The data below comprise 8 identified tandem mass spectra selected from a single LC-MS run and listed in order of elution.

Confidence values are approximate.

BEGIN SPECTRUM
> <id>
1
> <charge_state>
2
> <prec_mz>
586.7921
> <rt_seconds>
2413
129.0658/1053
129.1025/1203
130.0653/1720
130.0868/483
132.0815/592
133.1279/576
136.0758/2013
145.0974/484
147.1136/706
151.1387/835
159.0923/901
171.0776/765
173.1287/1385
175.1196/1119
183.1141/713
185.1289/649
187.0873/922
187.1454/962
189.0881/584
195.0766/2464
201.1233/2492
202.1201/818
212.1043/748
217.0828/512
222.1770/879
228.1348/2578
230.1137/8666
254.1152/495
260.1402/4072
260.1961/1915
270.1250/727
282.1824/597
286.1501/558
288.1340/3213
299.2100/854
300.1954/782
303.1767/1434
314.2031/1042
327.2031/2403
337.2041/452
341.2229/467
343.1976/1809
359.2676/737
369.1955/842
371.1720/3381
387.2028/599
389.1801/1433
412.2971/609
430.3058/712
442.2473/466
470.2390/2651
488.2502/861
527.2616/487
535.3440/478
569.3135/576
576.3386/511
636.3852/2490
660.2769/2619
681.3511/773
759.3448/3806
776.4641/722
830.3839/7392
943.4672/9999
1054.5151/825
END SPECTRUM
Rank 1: TQLAVC[+125.0477]Q[+0.9840]QR, good, 90%
Observed mass: 1171.570 Da
Fragment matches: 175.1196 [y1], 202.1201 [a2], 212.1043 [b2-H2O], 230.1137 [b2], 286.1501 [y2-NH3], 303.1767 [y2], 343.1976 [b3], 660.2769 [y4], 759.3448 [y5], 830.3839 [y6], 943.4672 [y7]

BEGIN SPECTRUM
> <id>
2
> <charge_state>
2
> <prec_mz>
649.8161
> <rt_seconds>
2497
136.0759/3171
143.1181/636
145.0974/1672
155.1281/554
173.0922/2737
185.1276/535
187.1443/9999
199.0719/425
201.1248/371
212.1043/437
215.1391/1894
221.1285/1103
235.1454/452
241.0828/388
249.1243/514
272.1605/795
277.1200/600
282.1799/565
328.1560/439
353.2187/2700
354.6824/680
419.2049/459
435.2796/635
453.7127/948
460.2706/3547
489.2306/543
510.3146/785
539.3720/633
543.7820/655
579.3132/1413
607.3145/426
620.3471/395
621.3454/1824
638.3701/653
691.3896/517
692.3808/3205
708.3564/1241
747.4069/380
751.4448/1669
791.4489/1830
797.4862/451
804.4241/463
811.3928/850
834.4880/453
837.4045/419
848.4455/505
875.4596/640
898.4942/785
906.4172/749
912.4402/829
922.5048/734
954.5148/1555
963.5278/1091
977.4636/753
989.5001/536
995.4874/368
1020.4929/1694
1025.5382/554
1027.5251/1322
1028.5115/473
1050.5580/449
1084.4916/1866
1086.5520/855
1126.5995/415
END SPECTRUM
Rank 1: TLGDTGFM[+15.9949]PPDK[+4.0251], firm, 99%
Mass error: +1.1 ppm | Observed mass: 1297.618 Da
Fragment matches: 187.1443 [a2], 215.1391 [b2], 272.1605 [b3], 460.2706 [y4], 811.3928 [y7], 848.4455 [y8-CH4SO], 912.4402 [y8], 1020.4929 [y10-CH4SO], 1084.4916 [y10]

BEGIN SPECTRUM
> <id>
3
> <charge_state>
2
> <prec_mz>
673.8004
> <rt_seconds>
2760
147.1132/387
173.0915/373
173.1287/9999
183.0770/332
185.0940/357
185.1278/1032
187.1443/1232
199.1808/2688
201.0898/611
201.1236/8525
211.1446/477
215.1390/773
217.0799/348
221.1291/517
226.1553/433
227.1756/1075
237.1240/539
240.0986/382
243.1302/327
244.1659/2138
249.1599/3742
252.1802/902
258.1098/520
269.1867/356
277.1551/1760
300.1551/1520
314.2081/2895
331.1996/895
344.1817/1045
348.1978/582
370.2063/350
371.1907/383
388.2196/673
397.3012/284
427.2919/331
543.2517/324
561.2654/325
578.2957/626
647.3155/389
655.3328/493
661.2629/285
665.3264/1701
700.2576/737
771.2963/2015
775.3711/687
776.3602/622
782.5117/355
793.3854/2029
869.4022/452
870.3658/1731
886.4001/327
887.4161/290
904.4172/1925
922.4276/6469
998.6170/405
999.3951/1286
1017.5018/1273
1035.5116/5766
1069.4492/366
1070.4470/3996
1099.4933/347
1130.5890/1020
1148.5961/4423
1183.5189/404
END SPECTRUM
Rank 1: YLAEVAC[+125.0477]GDDR[+10.0083], good, 90%
Observed mass: 1345.586 Da
Fragment matches: 185.1278 [y1], 249.1599 [a2], 277.1551 [b2], 300.1551 [y2], 371.1907 [int. AEVA], 700.2576 [y5], 771.2963 [y6], 870.3658 [y7], 1070.4470 [y9], 1183.5189 [y10]

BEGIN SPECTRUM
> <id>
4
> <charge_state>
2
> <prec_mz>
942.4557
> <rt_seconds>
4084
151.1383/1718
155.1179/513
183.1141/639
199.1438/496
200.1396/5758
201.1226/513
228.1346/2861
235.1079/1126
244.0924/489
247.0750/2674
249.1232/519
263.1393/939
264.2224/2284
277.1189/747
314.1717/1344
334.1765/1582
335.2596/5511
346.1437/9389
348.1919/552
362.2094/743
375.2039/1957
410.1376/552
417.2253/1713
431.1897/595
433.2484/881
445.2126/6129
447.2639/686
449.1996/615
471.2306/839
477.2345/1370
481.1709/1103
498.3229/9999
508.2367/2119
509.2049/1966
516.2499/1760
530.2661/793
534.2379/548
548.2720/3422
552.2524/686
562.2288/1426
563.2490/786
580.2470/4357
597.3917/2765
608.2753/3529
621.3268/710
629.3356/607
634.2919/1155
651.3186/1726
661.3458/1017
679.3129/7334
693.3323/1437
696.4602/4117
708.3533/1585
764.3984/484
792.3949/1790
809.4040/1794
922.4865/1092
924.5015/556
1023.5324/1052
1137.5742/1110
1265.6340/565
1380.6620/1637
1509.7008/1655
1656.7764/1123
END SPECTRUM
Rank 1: NLFEDQNTLTSIC[+125.0477]EK[+4.0251], good, 90%
Observed mass: 1882.897 Da
Fragment matches: 151.1383 [y1], 200.1396 [a2], 228.1346 [b2], 375.2039 [b3], 508.2367 [y3], 621.3268 [y4], 708.3533 [y5], 809.4040 [y6], 922.4865 [y7], 1023.5324 [y8], 1137.5742 [y9], 1265.6340 [y10], 1380.6620 [y11], 1509.7008 [y12], 1656.7764 [y13]

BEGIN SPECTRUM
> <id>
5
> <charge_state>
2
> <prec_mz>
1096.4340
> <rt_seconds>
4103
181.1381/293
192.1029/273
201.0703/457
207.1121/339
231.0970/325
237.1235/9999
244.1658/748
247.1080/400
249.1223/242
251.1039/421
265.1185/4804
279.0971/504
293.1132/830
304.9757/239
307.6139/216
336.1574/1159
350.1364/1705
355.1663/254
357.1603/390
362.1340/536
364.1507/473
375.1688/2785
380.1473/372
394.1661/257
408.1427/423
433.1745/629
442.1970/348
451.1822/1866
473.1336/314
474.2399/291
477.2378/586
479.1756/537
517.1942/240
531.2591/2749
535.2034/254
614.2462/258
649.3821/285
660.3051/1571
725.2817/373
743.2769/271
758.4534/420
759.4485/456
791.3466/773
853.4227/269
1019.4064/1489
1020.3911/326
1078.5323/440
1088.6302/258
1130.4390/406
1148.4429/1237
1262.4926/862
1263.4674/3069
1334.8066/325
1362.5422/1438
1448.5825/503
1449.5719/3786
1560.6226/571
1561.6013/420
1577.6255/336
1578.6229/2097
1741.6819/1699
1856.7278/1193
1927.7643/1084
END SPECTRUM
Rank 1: TYADYESVN[+0.9840]EC[+125.0477]MEGVC[+125.0477]K, good, 90%
Observed mass: 2190.853 Da
Fragment matches: 237.1235 [a2], 247.1080 [b2-H2O], 251.1039 [int. DY-CO], 265.1185 [b2], 279.0971 [int. DY], 293.1132 [int. YE], 336.1574 [b3], 350.1364 [int. YAD], 357.1603 [y2-H2O], 362.1340 [int. YES-H2O], 375.1688 [y2], 380.1473 [int. YES], 408.1427 [int. DYE], 433.1745 [b4-H2O], 451.1822 [b4], 473.1336 [int. N[+0.9840]EC[+125.0477]], 474.2399 [y3], 479.1756 [int. ADYE], 531.2591 [y4], 614.2462 [b5], 660.3051 [y5], 725.2817 [y11(2+)], 743.2769 [b6], 791.3466 [y6], 1019.4064 [y7], 1130.4390 [y8-H2O], 1148.4429 [y8], 1263.4674 [y9], 1362.5422 [y10], 1449.5719 [y11], 1560.6226 [y12-H2O], 1561.6013 [y12-NH3], 1578.6229 [y12], 1741.6819 [y13], 1856.7278 [y14], 1927.7643 [y15]

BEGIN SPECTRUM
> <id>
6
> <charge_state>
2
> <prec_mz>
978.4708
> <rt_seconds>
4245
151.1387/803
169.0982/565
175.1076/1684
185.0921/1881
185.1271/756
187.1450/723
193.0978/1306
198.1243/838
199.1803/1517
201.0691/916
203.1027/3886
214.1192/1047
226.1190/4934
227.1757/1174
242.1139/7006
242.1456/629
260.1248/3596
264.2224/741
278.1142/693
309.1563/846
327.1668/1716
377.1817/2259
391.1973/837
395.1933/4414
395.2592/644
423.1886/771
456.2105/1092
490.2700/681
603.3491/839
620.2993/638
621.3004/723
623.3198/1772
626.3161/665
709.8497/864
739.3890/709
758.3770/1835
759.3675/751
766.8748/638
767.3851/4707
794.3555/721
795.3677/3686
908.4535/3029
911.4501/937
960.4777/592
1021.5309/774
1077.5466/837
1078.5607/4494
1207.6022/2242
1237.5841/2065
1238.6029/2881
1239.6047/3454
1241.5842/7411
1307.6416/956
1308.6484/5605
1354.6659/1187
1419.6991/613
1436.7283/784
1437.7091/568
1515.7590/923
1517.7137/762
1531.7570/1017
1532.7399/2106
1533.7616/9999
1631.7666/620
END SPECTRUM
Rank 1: TTGYPQTEGLLGDC[+125.0477]MLK[+4.0251], good, 90%
Observed mass: 1954.927 Da
Fragment matches: 151.1387 [y1], 175.1076 [a2], 185.0921 [b2-H2O], 198.1243 [int. PQ-CO], 199.1803 [int. LL-CO], 203.1027 [b2], 226.1190 [int. PQ], 227.1757 [int. LL], 242.1139 [b3-H2O], 260.1248 [b3], 264.2224 [y2], 309.1563 [int. PQT-H2O], 327.1668 [int. PQT], 395.1933 [a4], 395.2592 [y3], 423.1886 [b4], 456.2105 [int. PQTE], 623.3198 [y4], 626.3161 [int. PQTEGL], 709.8497 [y12-H2O(2+)], 758.3770 [y13-H2O(2+)], 767.3851 [y13(2+)], 795.3677 [y6], 908.4535 [y7], 1021.5309 [y8], 1078.5607 [y9], 1207.6022 [y10], 1308.6484 [y11], 1515.7590 [y13-H2O], 1533.7616 [y13]

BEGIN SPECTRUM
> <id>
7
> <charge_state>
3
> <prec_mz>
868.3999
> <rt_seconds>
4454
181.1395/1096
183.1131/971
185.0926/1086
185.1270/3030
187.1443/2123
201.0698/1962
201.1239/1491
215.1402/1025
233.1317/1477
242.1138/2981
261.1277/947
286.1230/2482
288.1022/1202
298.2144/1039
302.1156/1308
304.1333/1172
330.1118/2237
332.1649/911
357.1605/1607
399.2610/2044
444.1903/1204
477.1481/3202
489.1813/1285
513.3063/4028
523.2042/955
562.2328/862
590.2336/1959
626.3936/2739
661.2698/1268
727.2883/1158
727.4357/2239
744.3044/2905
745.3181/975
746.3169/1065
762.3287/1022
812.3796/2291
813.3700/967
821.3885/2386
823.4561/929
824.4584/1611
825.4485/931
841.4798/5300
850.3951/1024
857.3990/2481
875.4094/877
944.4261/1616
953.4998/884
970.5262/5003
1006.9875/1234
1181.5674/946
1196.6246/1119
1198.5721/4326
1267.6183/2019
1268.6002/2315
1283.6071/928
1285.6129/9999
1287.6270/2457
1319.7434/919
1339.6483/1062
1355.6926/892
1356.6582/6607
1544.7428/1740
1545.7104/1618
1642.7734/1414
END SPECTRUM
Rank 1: TC[+125.0477]M[+15.9949]IATISPGMASC[+125.0477]ENTLNTLR[+10.0083], good, 90%
Observed mass: 2602.178 Da
Fragment matches: 183.1131 [int. IS-H2O], 185.0926 [int. SP], 185.1270 [y1], 187.1443 [int. TI-CO], 201.1239 [int. IS], 215.1402 [int. TI], 233.1317 [int. M[+15.9949]I-CO], 242.1138 [int. SPG], 261.1277 [int. M[+15.9949]I], 286.1230 [int. PGM], 298.2144 [y2], 302.1156 [a2], 330.1118 [b2], 332.1649 [int. M[+15.9949]IA], 357.1605 [int. PGMA], 399.2610 [y3], 444.1903 [int. PGMAS], 477.1481 [b3], 513.3063 [y4], 590.2336 [b4], 626.3936 [y5], 661.2698 [b5], 727.4357 [y6], 744.3044 [b6-H2O], 762.3287 [b6], 812.3796 [y14-H2O(2+)], 821.3885 [y14(2+)], 823.4561 [y7-H2O], 824.4584 [y7-NH3], 841.4798 [y7], 857.3990 [b7-H2O], 875.4094 [b7], 944.4261 [b8-H2O], 953.4998 [y8-NH3], 970.5262 [y8], 1181.5674 [y9-NH3], 1198.5721 [y9], 1267.6183 [y10-H2O], 1268.6002 [y10-NH3], 1285.6129 [y10], 1356.6582 [y11]

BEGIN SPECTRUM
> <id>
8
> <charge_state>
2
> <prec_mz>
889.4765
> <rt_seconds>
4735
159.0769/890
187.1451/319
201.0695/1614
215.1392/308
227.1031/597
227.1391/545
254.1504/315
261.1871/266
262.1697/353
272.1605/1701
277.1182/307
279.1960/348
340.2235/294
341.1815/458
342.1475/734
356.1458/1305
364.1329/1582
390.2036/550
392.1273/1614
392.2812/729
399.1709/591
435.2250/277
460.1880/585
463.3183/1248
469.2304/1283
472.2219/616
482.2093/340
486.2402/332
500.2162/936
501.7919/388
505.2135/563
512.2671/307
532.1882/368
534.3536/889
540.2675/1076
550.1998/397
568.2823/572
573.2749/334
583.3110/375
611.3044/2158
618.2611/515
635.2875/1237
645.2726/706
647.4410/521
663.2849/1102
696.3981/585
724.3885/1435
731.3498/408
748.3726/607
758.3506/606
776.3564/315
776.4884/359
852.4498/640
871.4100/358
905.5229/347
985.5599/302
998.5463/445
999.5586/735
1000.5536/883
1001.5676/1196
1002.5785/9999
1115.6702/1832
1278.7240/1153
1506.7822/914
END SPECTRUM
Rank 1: TGLC[+125.0477]YLPEELAALQK[+4.0251], good, 90%
Observed mass: 1776.938 Da
Fragment matches: 159.0769 [b2], 227.1031 [int. PE], 254.1504 [b3-H2O], 261.1871 [y2-H2O], 262.1697 [y2-NH3], 272.1605 [b3], 279.1960 [y2], 342.1475 [int. LC[+125.0477]], 356.1458 [int. PEE], 364.1329 [int. C[+125.0477]Y-CO], 392.1273 [int. C[+125.0477]Y], 392.2812 [y3], 399.1709 [int. GLC[+125.0477]], 463.3183 [y4], 469.2304 [int. LPEE], 472.2219 [a4], 482.2093 [b4-H2O], 500.2162 [b4], 501.7919 [y9(2+)], 505.2135 [int. LC[+125.0477]Y], 534.3536 [y5], 540.2675 [int. PEELA], 611.3044 [int. PEELAA], 635.2875 [a5], 645.2726 [b5-H2O], 647.4410 [y6], 663.2849 [b5], 748.3726 [a6], 758.3506 [b6-H2O], 776.3564 [b6], 776.4884 [y7], 905.5229 [y8], 985.5599 [y9-NH3], 1002.5785 [y9], 1115.6702 [y10], 1278.7240 [y11], 1506.7822 [y12]

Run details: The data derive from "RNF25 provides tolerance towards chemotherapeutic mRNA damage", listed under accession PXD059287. The specimen is from Homo sapiens. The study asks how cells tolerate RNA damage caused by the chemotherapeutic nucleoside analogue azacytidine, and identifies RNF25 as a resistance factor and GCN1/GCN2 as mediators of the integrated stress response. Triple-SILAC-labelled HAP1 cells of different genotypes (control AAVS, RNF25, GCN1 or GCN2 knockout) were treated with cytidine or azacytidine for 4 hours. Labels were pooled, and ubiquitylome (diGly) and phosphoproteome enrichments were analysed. Conditions of this sample: strain: HAP1; material: cells; dose: 5 µM; time: 4 hours; extract: diGly (ubiquitin remnant) peptide enrichment. Digest: trypsin. Setup: Q Exactive Plus, HCD.